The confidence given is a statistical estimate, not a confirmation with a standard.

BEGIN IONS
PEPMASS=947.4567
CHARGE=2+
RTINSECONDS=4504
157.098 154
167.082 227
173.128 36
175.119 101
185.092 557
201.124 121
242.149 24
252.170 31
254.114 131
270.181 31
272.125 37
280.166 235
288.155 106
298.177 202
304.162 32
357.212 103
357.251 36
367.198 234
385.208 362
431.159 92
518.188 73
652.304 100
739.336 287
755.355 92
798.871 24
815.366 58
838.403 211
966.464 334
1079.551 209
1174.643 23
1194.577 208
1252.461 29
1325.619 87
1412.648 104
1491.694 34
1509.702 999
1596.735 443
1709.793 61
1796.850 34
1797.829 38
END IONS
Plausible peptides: {"PSISPSMDIQVSSNFER": "99%"}
Chemical formula: C80H128N22O29S | Calculated monoisotopic mass: 1892.8938 Da | Precursor error: +2.6 ppm | Protein's organism: Paracoccus denitrificans | Order not fixed by the main ion series: S13-F15
Ion assignments: 157.098 is a(2), 167.082 is b(2)-H2O, 173.128 is internal-SI-CO, 175.119 is y(1), 185.092 is b(2), 201.124 is internal-SI, 242.149 is internal-IQ, 254.114 is internal-SPS-H2O, 270.181 is a(3), 272.125 is internal-SPS, 280.166 is b(3)-H2O, 288.155 is internal-SIS, 298.177 is b(3), 304.162 is y(2), 357.212 is a(4), 367.198 is b(4)-H2O, 385.208 is b(4), 431.159 is internal-PSMD, 652.304 is y(5), 739.336 is y(6), 755.355 is y(13)++, 798.871 is y(14)++, 815.366 is b(8), 838.403 is y(7), 966.464 is y(8), 1079.551 is y(9), 1194.577 is y(10), 1325.619 is y(11), 1412.648 is y(12), 1491.694 is y(13)-H2O, 1509.702 is y(13), 1596.735 is y(14), 1796.850 is y(16)

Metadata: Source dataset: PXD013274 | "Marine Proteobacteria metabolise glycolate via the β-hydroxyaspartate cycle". The sample under study is from Paracoccus denitrificans PD1222. Sample conditions: strain: PD1222; material: cells; time: mid-exponential phase; extract: SDS lysate, tryptic peptides (SP3). Proteins were subjected to digestion with trypsin. Instrument: Q Exactive.